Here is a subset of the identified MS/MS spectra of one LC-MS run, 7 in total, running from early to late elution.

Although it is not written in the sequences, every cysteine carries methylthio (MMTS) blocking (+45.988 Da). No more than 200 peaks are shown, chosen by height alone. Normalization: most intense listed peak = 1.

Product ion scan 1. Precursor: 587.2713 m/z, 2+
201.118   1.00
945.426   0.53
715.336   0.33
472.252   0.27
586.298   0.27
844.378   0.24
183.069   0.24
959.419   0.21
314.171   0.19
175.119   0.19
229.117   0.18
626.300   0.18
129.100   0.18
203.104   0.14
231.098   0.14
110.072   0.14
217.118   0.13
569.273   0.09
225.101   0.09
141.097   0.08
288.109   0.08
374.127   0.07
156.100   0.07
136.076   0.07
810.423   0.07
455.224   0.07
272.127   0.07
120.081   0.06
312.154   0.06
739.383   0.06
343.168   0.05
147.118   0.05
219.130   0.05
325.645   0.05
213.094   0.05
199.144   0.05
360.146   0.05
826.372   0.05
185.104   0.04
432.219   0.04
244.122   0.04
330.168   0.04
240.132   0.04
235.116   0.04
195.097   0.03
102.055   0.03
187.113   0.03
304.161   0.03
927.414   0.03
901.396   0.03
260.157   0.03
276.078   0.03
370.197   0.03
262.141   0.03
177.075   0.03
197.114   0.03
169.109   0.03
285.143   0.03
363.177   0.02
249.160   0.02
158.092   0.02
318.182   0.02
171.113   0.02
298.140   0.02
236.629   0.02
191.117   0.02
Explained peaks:
- Imm-E, 102.055
- y1-17, 158.092
- y1, 175.119
- b2, 229.117
- internal-PAE, 298.140
- y2, 304.161
- b3-18, 312.154
- b3, 330.168
- y4-17, 455.224
- y4, 472.252
- y5-17, 569.273
- y6, 715.336
- y7-18, 826.372
- y7, 844.378
- y8-18, 927.414
- y8, 945.426
Sequence: DITEENPAER (very high, 99%)
Mods: none | Elemental formula: C47H76N14O21 | Calculated monoisotopic mass: 1172.5309 Da | Explained intensity: 33%

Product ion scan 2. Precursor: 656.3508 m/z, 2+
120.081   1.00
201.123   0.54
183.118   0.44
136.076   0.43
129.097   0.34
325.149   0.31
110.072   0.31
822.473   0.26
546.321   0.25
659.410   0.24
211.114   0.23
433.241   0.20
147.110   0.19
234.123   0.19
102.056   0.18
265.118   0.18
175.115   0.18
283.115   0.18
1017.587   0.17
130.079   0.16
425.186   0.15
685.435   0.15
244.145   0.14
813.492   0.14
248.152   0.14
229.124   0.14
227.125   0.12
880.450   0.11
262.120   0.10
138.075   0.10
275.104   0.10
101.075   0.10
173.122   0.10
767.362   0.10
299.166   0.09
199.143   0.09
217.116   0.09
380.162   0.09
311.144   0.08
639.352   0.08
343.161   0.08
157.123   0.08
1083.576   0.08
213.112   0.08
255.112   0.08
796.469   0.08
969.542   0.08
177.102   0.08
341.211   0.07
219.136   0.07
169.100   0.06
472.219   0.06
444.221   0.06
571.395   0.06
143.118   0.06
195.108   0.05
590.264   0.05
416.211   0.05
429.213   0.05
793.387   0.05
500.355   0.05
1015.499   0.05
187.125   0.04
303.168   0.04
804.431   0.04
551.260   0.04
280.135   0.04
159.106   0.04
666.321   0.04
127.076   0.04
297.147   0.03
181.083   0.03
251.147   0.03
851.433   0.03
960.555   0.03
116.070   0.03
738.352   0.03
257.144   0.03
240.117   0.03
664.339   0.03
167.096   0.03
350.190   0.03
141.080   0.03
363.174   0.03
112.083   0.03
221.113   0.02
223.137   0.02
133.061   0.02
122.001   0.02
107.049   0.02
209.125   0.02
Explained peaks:
- a1, 102.056
- Imm-F, 120.081
- Imm-Y, 136.076
- a2, 201.123
- b3-18, 325.149
- b3, 343.161
- y4-17, 416.211
- y4, 433.241
- b4-18, 472.219
- y5, 546.321
- y6, 659.410
- y7, 822.473
- y8, 969.542
- y9, 1083.576
Sequence: EVNFYIINATK (very high, 99%)
Mods: none | Elemental formula: C61H94N14O18 | Calculated monoisotopic mass: 1310.6871 Da | Explained intensity: 36%

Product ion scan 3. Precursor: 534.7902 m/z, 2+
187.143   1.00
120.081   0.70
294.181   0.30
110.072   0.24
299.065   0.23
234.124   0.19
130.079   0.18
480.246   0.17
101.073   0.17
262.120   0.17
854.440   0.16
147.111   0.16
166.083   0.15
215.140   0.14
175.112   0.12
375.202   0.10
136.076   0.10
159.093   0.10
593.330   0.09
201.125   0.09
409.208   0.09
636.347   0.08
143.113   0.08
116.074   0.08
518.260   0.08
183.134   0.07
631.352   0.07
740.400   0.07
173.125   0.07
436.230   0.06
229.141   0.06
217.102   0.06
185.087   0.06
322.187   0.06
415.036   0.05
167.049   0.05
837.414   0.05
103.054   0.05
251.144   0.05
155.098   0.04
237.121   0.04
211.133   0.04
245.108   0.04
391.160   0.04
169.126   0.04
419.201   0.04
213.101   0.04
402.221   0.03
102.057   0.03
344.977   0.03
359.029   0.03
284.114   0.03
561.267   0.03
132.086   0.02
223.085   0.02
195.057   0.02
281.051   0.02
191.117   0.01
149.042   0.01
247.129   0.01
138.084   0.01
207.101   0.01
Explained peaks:
- Imm-F, 120.081
- y1, 147.111
- a2, 187.143
- b2, 215.140
- internal-NF-28, 234.124
- internal-NF, 262.120
- y2, 294.181
- internal-LNF, 375.202
- y3, 409.208
- y4, 480.246
- y5, 593.330
- y6, 740.400
- y7-17, 837.414
- y7, 854.440
Sequence: TLNFIADFK (very high, 99%)
Mods: none | Elemental formula: C51H77N11O14 | Calculated monoisotopic mass: 1067.5651 Da | Explained intensity: 53%

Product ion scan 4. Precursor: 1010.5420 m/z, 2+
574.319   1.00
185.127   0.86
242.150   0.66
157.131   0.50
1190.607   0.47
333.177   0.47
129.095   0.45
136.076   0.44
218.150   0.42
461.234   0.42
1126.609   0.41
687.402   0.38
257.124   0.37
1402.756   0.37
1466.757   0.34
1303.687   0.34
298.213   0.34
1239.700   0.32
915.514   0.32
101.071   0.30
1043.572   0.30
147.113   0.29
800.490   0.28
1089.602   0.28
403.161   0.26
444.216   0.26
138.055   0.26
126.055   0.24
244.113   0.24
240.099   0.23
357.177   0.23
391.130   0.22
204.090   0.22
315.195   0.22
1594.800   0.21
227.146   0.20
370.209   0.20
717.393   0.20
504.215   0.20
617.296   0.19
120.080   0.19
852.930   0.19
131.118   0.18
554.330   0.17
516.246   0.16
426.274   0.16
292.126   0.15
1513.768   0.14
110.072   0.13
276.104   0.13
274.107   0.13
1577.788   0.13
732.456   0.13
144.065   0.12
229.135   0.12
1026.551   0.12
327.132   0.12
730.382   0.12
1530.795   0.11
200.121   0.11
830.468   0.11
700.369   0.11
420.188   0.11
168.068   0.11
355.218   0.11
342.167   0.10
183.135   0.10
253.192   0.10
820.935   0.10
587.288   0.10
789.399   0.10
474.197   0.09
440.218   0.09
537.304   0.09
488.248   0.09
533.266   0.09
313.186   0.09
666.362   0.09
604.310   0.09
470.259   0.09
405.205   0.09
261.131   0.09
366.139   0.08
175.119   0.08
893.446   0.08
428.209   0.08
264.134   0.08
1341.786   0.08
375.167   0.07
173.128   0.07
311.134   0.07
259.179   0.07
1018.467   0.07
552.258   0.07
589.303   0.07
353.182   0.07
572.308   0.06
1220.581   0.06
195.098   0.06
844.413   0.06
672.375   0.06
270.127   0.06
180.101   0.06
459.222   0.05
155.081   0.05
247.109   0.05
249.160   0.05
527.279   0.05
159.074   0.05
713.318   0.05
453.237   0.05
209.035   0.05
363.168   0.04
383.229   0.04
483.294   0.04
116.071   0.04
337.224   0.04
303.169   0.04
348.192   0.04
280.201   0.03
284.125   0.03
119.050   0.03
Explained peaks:
- Imm-Q, 101.071
- Imm-Y, 136.076
- y1, 147.113
- a2, 157.131
- b2, 185.127
- y2, 218.150
- internal-IQ, 242.150
- internal-QQ, 257.124
- b3-18, 280.201
- b3, 298.213
- y3, 333.177
- internal-QDL, 357.177
- internal-IQQ, 370.209
- internal-M(ox)QD, 391.130
- internal-QQY, 420.188
- b4, 426.274
- y4, 461.234
- internal-QDLI, 470.259
- internal-LIQQ, 483.294
- internal-IM(ox)QD, 504.215
- b5-17, 537.304
- b5, 554.330
- y5, 574.319
- y10-17^2, 587.288
- y6, 687.402
- b6-17, 700.369
- b6, 717.393
- y13-17^2, 789.399
- y7, 800.490
- y14-18^2, 852.930
- y8, 915.514
- y9-17, 1026.551
- y9, 1043.572
- y10-64, 1126.609
- y10, 1190.607
- y11-64, 1239.700
- y11, 1303.687
- y12-64, 1402.756
- y12, 1466.757
- y13-17, 1577.788
- y13, 1594.800
Sequence: ALIQQYIM(ox)QDLILQDAK (high, 85%) / ALLQQYIM(ox)QDLILQDAK (very low, 10%)
Mods: oxidation on M8 | Elemental formula: C90H150N22O28S | Calculated monoisotopic mass: 2019.0711 Da | Explained intensity: 58%

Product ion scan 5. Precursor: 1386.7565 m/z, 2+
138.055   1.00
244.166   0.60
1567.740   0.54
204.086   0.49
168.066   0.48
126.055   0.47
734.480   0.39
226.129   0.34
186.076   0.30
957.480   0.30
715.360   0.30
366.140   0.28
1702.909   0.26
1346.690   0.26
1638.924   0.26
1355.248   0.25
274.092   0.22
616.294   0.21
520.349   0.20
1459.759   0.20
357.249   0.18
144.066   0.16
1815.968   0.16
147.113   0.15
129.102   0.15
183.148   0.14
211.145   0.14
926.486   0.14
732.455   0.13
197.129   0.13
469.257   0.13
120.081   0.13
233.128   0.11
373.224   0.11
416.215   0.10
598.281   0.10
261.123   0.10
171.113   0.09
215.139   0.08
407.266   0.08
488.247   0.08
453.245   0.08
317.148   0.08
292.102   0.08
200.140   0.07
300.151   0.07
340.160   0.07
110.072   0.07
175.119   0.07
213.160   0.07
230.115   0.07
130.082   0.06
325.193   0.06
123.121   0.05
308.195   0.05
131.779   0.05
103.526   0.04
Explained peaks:
- Imm-F, 120.081
- y1-18, 129.102
- y1, 147.113
- b2, 171.113
- y2, 244.166
- b3, 300.151
- y3, 357.249
- b6-18, 598.281
- b6, 616.294
- b7, 715.360
- b9, 957.480
Sequence: VAESTQVLELPFKGDDITM(ox)VLILPK (high, 90%)
Mods: oxidation on M19 | Elemental formula: C126H210N28O39S | Calculated monoisotopic mass: 2771.5031 Da | Explained intensity: 21%

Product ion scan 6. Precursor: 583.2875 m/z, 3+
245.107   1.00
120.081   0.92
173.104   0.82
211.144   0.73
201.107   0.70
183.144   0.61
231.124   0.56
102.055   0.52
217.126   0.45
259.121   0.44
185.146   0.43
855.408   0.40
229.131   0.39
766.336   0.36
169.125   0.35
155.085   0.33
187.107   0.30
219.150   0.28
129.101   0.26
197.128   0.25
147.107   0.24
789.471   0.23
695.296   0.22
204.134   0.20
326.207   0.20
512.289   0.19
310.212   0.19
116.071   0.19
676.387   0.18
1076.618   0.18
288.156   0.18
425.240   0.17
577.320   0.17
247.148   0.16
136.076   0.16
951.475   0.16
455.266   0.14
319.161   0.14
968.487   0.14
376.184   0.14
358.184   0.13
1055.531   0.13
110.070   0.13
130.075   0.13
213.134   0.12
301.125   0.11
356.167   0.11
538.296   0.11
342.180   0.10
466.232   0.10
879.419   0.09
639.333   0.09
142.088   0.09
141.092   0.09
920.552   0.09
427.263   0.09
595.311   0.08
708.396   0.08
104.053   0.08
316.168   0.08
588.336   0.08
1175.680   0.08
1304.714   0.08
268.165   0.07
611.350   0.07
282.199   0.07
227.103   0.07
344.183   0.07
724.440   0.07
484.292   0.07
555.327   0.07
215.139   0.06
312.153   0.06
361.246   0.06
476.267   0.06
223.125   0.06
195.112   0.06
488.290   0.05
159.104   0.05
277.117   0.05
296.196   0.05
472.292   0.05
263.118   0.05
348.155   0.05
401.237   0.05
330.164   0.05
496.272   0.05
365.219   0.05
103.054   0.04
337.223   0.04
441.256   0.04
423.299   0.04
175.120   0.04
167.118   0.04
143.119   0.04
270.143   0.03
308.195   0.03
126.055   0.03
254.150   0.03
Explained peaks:
- Imm-E, 102.055
- Imm-M, 104.053
- Imm-F, 120.081
- y1-18, 129.101
- y2-17, 187.107
- y2, 204.134
- b3, 316.168
- y3, 319.161
- y6^2, 348.155
- y4, 466.232
- a5, 484.292
- b5, 512.289
- y6, 695.296
- y7, 766.336
- y8, 879.419
Sequence: MLAPVIDELANDFDGK (very high, 98%)
Mods: none | Elemental formula: C77H122N18O26S | Calculated monoisotopic mass: 1746.8498 Da | Explained intensity: 20%

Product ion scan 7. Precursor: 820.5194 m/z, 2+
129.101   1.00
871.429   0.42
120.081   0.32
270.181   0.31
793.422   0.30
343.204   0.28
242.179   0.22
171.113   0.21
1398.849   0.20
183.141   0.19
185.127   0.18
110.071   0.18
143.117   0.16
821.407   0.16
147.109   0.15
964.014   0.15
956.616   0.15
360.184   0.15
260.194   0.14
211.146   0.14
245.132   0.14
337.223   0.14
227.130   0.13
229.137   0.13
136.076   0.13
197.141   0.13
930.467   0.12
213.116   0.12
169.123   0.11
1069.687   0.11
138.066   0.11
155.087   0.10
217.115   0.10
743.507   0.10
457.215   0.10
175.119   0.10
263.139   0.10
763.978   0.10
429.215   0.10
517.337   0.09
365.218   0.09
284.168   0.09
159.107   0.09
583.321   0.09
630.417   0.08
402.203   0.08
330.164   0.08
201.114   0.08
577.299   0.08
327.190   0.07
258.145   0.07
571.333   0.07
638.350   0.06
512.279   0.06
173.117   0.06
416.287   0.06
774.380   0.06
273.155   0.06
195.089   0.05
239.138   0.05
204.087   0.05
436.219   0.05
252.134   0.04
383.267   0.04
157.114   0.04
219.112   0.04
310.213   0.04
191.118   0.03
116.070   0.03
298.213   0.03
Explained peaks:
- y1-18, 129.101
- y2, 260.194
- y4, 416.287
- y5, 517.337
- b5, 571.333
- y6, 630.417
- y7, 743.507
- y14^2, 763.978
- y9, 956.616
- y10, 1069.687
- y13, 1398.849
Sequence: LKTDLLNVLLTGVLK (high, 90%)
Mods: none | Elemental formula: C76H138N18O21 | Calculated monoisotopic mass: 1639.0284 Da | Explained intensity: 23%

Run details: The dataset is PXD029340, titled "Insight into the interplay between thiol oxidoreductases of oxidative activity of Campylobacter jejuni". The sample was sourced from Campylobacter jejuni subsp. jejuni 81116. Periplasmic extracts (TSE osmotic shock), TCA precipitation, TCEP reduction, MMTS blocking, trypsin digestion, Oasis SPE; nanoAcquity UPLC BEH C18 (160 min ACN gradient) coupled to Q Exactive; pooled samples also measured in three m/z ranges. Sample details: strain: 81116; genome: CP000814; material: cells; extract: periplasmic proteins (osmotic shock, TCA precipitation); medium: BHI with 5% fetal bovine serum; time: 16-18 h; setting: microaerobic, 37 °C. Digest: trypsin. The spectra were recorded on Q Exactive.